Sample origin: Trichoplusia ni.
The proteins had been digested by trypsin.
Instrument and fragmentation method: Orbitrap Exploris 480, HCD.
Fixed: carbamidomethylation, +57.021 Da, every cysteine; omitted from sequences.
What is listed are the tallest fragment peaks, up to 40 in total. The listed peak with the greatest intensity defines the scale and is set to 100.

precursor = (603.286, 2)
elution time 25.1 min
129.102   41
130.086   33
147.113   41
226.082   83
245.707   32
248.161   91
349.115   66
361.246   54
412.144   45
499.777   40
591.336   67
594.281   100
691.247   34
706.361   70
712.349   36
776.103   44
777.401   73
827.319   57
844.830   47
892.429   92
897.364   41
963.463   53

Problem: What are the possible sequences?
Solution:
- QNADADTEITK - very strong

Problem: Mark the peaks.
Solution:
y1-H2O	129.102
y1-NH3	130.086
y1	147.113
b2-NH3	226.082
y2	248.161
y3	361.246
b4-NH3	412.144
y5	591.336
p-H2O^2	594.281
y6	706.361
y7	777.401
b8-H2O	827.319
y8	892.429
y9	963.463

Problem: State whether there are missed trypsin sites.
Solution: None present.

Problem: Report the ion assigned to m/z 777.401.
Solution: The peak at m/z 777.401 is the ion y7, which here means the last 7 residues (ADTEITK), charge 1+.